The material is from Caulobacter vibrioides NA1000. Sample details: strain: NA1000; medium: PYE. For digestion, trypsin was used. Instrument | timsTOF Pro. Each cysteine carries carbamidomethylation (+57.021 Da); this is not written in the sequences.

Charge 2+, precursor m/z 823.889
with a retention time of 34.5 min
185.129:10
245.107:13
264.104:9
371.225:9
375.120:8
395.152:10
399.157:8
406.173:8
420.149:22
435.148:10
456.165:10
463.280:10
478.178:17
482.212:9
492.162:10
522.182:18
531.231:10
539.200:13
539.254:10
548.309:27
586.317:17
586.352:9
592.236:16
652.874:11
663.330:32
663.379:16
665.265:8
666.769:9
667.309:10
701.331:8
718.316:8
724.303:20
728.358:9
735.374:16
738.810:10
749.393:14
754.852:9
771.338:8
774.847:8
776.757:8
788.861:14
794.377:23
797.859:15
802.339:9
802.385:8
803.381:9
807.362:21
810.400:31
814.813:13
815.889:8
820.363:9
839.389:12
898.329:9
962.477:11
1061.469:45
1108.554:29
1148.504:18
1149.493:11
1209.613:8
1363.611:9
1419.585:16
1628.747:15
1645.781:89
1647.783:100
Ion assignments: [(1061.469, "y8"), (1148.504, "y9"), (586.317, "b6"), (531.231, "y8²⁺"), (371.225, "b4"), (1363.611, "y11")]
Possible peptides:
* IVASQSPDDPWFER - toss-up
Neutral mass: 1645.763 Da